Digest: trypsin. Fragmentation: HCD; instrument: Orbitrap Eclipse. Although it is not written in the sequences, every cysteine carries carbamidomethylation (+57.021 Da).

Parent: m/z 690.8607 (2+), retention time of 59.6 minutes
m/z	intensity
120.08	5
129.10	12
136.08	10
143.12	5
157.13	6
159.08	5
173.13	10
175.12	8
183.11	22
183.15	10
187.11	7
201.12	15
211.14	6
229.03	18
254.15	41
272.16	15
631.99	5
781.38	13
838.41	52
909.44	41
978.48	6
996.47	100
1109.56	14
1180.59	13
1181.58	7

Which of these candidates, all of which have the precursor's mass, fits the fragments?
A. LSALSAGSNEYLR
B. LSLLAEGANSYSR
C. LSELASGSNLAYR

A, i.e. LSALSAGSNEYLR.

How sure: 0.99
Fragment annotation:
mz,ion
175.12,y1
781.38,y6
838.41,y7
909.44,y8
996.47,y9
1109.56,y10
1180.59,y11
201.12,b2
272.16,b3
183.11,b2-H2O
254.15,b3-H2O
173.13,a2
159.08,int SA
136.08,Y immonium